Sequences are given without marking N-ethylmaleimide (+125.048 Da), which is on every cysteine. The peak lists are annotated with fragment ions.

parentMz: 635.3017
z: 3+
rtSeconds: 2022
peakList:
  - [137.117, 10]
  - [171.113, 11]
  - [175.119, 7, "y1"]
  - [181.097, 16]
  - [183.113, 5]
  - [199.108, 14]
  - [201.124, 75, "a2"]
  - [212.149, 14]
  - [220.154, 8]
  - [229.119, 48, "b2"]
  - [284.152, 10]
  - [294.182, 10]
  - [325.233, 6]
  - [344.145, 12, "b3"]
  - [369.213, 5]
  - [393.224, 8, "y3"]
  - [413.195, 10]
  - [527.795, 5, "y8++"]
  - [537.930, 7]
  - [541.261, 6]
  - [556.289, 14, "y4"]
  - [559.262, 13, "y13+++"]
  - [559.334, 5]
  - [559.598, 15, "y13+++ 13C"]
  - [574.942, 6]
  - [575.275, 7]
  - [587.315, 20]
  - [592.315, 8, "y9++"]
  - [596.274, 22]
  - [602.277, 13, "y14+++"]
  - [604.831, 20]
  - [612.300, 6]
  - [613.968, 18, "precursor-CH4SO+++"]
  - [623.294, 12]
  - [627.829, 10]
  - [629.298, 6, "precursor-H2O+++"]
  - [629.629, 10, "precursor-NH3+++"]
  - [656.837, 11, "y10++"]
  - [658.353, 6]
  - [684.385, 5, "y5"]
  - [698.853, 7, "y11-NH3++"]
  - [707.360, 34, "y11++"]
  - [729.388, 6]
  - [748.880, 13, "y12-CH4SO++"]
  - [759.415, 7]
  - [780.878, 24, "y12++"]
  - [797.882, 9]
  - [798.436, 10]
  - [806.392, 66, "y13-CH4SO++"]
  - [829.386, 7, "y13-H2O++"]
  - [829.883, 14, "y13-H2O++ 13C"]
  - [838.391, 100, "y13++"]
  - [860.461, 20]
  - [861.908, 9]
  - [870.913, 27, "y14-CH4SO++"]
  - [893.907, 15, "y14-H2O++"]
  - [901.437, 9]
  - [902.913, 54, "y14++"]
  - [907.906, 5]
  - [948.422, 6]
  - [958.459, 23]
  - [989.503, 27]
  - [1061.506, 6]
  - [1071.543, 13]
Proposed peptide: VEDM[Oxidation]TEEQKNKYFAR (confidence 0.99)
Formula: C81H126N22O29S
Monoisotopic mass: 1902.8782 Da
Precursor mass error: +2.7 ppm
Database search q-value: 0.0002
From protein: Stress-induced-phosphoprotein 1 (Stip1, Q9VPN5)
Location: 162-176
Protein's organism: Drosophila melanogaster
Order not fixed by the main ion series: Q8-N10, F13-A14

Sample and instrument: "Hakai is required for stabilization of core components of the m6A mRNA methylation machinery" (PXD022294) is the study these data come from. This sample is of Drosophila melanogaster origin. Sample details: strain: S2R+; material: cells; silac mix: Hakai knockdown (heavy) vs lacZ control knockdown (light), forward. The protease used was trypsin. Instrument used: Q Exactive Plus. Fragmentation used: HCD.